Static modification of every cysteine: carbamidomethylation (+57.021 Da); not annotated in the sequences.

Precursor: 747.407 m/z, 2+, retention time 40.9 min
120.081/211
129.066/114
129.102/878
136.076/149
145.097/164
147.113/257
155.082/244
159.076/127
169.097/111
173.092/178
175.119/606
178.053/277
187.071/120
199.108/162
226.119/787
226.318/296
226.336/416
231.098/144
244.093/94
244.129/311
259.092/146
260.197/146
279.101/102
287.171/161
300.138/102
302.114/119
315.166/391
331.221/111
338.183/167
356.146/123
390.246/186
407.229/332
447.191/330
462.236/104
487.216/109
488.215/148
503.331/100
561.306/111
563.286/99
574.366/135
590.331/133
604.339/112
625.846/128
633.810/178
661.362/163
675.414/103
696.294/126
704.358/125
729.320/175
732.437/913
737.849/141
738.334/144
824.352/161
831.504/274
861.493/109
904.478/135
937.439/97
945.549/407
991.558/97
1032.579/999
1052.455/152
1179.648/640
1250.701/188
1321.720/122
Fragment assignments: 147.113 = y1 +K | 390.246 = y3 +SR | 503.331 = y4 +I | 574.366 = y5 +A | 675.414 = y6 +T | 732.437 = y7 +G | 831.504 = y8 +V | 945.549 = y9 +N | 1032.579 = y10 +S | 1179.648 = y11 +F | 590.331 = y11++ | 625.846 = y12++ +A | 1321.720 = y13 +A | 661.362 = y13++ | 173.092 = b2 +AT | 244.129 = b3 +A | 315.166 = b4 +A | 462.236 = b5 +F | 129.102 = y1-H2O | 155.082 = b2-H2O | 226.119 = b3-H2O | 145.097 = a2 | 287.171 = a4 | 159.076 = int(GT) | 120.081 = immonium F
Peptide: ATAAFSNVGTAISRK
P(correct): 99%
Mods: none
Chemical formula: C64H108N20O21
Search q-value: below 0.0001
Taxon: Rattus norvegicus
Stretches of unproven order: A1-T2, S13-R14

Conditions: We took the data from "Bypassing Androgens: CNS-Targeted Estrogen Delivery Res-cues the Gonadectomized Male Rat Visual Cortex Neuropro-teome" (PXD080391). Organism of origin: Rattus norvegicus. Recorded for this sample: strain: Brown Norway; material: visual cortex. Digest: trypsin. What were the spectra measured on? Orbitrap Exploris 480.